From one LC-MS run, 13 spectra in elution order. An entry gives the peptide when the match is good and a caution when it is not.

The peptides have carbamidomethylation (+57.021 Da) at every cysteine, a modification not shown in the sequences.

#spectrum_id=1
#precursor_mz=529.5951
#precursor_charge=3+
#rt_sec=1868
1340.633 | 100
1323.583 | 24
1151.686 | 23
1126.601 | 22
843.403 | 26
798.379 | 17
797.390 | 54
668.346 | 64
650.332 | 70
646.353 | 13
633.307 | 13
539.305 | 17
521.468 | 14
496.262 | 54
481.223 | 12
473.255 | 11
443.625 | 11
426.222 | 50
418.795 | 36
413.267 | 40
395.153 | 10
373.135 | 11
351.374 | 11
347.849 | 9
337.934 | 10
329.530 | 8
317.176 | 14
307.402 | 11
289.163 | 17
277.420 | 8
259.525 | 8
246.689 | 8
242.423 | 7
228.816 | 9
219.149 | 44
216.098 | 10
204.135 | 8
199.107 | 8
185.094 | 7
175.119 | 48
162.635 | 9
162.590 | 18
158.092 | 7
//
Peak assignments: 1340.633 y10; 650.332 y5-H2O; 668.346 y5; 797.390 y6; 426.222 y3; 175.119 y1; 219.149 a2; 289.163 y2; 539.305 y4; 158.092 y1-NH3
Putative peptide: FVKDNWEELHNR (very strong, 99%)
Monoisotopic mass: 1585.7637 Da
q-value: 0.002
Order not fixed by the main ion series: F1-V2, K3-W6

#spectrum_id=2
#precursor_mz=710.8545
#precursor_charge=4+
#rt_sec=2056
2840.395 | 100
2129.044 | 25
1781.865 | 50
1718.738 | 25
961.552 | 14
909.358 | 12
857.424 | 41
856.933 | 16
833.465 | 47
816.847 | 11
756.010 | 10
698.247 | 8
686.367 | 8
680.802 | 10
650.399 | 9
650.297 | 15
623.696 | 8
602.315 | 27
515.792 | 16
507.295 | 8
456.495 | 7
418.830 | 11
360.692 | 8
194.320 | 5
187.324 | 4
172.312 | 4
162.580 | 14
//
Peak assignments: -
Putative peptide: no confident match

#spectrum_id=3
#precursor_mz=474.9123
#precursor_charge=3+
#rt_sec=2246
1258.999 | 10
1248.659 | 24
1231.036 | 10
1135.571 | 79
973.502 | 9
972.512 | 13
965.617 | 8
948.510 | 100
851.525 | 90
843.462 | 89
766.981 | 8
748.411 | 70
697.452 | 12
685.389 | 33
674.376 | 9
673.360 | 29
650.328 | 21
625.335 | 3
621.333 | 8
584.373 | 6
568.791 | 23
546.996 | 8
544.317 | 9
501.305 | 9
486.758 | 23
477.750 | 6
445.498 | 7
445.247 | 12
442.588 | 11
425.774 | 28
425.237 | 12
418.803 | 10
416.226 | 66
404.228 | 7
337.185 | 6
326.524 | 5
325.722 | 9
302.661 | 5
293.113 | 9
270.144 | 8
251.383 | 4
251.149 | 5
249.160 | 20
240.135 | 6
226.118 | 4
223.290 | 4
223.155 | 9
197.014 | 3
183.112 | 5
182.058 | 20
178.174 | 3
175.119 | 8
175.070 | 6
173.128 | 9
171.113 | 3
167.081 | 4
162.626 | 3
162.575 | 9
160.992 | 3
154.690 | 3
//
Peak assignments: 1135.571 y10; 1248.659 y11; 486.758 y9(2+); 972.512 y9; 175.119 y1; 270.144 b3-H2O; 477.750 y9-H2O(2+); 175.070 b2
Putative peptide: SSLYDGIEKPASR (weak, 40%)

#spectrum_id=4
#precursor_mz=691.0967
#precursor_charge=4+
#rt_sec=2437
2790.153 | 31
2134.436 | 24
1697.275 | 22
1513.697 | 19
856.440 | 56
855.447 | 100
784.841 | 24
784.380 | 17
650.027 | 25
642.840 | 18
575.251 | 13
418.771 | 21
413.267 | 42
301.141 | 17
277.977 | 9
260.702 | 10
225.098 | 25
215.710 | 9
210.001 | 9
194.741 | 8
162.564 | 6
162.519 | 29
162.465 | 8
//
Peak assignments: -
Putative peptide: no peptide assigned

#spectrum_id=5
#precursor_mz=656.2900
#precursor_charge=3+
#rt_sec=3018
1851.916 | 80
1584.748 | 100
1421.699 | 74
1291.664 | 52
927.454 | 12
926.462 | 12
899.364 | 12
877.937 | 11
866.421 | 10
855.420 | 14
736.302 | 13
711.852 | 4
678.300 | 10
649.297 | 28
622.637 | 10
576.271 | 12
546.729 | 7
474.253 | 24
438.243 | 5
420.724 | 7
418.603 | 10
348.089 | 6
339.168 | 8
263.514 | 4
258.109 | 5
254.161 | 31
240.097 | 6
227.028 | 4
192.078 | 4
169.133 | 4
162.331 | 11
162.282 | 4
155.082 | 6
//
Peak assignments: 736.302 y7; 576.271 y6; 899.364 y8; 678.300 b6-H2O; 866.421 b8
Putative peptide: RSGMYTVAMAYCGSGNNK (weak, 60%)

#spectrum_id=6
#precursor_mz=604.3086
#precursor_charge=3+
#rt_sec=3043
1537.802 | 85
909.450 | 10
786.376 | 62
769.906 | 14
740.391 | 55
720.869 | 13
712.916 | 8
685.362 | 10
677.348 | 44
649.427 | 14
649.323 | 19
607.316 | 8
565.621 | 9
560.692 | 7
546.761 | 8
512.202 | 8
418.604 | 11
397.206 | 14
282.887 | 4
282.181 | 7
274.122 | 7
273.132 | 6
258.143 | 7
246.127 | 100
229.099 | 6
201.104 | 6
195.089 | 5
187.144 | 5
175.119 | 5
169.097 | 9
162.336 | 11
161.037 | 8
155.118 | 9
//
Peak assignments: 246.127 a2; 1537.802 y14; 786.376 y7; 720.869 y13(2+); 685.362 y12(2+); 169.097 PA internal; 274.122 b2; 258.143 y2-NH3; 282.181 IPA internal
Putative peptide: CIPALDNIKPANNDQK (strong, 85%)
Monoisotopic mass: 1809.9043 Da
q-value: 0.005
Order not fixed by the main ion series: C1-I2, L5-K9, P10-K16

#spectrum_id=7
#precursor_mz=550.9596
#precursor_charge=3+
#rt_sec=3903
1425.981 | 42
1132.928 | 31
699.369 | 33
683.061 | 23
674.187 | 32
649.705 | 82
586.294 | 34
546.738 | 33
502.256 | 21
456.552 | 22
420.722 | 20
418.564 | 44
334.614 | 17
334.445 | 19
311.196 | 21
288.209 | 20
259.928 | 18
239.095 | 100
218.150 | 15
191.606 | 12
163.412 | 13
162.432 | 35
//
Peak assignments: 586.294 b5; 699.369 b6; 218.150 y2
Putative peptide: LSNRDIVCQIAYAK (weak, 60%)

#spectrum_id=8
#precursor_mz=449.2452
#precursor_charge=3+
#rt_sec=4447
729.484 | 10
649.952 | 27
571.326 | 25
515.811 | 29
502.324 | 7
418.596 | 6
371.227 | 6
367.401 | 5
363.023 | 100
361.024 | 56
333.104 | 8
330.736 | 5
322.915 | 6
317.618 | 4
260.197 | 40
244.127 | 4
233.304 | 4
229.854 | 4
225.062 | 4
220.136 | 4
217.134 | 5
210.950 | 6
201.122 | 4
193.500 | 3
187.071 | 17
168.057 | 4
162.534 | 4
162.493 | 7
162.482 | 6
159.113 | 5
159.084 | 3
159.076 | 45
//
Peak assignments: 159.076 a2; 260.197 y2; 515.811 y9(2+); 571.326 y10-H2O(2+); 187.071 b2; 729.484 y6; 502.324 y4; 371.227 y3-H2O
Putative peptide: DAESVDKVLELK (strong, 85%)
Monoisotopic mass: 1344.7137 Da
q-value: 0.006
Order not fixed by the main ion series: D1-A2, S4-D6, K7-V8, L9-E10, L11-K12

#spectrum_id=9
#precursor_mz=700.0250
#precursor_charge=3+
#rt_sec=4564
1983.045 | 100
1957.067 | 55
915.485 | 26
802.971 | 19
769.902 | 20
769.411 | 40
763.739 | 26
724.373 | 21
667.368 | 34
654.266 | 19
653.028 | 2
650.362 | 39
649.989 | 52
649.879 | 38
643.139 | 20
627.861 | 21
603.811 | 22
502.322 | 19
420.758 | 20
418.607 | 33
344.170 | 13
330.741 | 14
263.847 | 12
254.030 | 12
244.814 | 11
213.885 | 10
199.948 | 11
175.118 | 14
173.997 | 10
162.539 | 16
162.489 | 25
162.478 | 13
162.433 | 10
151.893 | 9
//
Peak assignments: -
Putative peptide: no confident match

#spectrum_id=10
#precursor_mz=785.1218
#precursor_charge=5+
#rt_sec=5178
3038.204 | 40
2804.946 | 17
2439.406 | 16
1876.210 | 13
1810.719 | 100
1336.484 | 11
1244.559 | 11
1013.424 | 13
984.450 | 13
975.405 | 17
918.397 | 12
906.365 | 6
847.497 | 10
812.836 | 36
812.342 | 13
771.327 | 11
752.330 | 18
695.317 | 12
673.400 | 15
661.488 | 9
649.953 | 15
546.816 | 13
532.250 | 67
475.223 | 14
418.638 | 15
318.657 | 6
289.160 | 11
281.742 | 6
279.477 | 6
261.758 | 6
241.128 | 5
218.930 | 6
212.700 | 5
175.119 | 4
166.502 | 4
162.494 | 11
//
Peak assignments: -
Putative peptide: no peptide assigned

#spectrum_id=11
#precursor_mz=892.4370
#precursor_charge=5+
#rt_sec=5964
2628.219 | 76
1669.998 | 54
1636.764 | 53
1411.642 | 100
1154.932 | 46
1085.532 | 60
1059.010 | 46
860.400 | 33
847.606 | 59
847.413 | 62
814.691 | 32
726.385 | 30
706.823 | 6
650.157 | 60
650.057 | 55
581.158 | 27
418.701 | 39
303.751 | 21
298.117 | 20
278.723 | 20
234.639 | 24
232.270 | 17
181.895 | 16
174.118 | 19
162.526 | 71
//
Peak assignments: -
Putative peptide: no peptide assigned

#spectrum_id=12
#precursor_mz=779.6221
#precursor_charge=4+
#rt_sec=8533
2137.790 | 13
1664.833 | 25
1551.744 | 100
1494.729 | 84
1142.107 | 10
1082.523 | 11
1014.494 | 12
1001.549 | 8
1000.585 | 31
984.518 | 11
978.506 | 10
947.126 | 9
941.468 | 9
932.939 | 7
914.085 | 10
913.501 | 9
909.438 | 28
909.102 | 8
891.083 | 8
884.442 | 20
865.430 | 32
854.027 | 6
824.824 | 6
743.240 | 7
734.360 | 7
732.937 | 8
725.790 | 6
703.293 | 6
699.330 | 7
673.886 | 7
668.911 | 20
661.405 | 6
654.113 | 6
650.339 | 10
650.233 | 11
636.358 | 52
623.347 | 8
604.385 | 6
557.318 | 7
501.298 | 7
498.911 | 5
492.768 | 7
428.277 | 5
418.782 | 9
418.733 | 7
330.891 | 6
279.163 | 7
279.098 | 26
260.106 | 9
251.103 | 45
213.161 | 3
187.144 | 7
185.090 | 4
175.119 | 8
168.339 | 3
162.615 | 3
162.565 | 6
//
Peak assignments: 636.358 y5; 865.430 y8; 884.442 y16(2+); 978.506 y9; 175.119 y1; 734.360 y13(2+); 703.293 b6
Putative peptide: SSRDEQVACAMLATQLDNFLGGDPVQHR (strong, 90%)
Monoisotopic mass: 3114.4611 Da
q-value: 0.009
Order not fixed by the main ion series: S1-Q6, V7-L12, A13-Q15, L16-F19, G21-D23, P24-H27

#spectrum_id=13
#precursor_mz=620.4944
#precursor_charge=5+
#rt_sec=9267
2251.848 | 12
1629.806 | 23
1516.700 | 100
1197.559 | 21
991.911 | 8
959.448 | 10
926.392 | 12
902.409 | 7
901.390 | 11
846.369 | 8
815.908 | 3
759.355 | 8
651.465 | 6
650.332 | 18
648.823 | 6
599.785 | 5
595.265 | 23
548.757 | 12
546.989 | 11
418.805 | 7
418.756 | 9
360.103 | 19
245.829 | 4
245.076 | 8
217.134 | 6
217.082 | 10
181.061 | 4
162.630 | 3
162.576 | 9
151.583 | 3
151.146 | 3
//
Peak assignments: -
Putative peptide: unknown

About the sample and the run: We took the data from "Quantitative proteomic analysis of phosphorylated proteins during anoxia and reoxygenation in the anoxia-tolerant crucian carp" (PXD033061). Organism of origin: Carassius carassius. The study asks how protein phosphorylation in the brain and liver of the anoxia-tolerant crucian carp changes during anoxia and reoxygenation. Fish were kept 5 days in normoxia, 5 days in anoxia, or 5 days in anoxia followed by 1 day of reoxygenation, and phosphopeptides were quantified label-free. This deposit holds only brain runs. The enzyme used for digestion was trypsin. Instrument for these spectra: Q Exactive.